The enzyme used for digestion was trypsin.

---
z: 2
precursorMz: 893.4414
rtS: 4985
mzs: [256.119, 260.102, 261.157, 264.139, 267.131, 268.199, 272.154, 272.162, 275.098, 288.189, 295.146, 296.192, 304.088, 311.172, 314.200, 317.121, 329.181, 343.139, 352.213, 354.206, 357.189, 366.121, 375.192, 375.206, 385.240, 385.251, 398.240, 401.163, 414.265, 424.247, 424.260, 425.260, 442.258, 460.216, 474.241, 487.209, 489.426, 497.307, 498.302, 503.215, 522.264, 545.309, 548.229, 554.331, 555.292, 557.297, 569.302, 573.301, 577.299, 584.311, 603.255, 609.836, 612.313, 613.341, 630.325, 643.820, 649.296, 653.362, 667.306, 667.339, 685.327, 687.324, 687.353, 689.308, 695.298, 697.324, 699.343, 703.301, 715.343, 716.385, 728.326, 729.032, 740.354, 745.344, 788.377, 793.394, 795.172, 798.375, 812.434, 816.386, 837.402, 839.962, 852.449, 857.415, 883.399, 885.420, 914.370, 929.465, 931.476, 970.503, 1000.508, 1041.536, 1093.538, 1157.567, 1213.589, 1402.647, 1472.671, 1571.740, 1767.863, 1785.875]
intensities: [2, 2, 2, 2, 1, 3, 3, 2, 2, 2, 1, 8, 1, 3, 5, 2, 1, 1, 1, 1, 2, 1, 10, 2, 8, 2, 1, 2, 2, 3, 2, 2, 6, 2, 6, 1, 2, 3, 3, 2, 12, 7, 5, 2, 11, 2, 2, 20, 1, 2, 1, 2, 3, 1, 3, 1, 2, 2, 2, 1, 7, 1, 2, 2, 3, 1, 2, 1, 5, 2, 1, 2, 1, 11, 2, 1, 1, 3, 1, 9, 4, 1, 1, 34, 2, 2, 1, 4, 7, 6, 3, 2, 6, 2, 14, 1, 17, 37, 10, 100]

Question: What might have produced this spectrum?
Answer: LTVAGMGDALATYFEAR (0.99)

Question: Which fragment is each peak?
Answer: 260.102 = internal AGM | 296.192 = b3-H2O | 314.200 = b3 | 329.181 = internal TVAG | 357.189 = y3-H2O | 375.206 = y3 | 385.240 = b4 | 414.265 = a5 | 424.260 = b5-H2O | 442.258 = b5 | 522.264 = y4 | 545.309 = a6 | 555.292 = b6-H2O | 573.301 = b6 | 612.313 = b7-H2O | 630.325 = b7 | 667.306 = y5-H2O | 685.327 = y5 | 728.326 = y14-NH3++ | 745.344 = b8 | 798.375 = b9-H2O | 816.386 = b9 | 857.415 = y7 | 929.465 = b10 | 970.503 = y8 | 1000.508 = b11 | 1041.536 = y9 | 1213.589 = y11 | 1472.671 = y14 | 1571.740 = y15 | 1785.875 = precursor

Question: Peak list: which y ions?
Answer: y3, y4, y5, y7, y8, y9, y11, y14 and y15.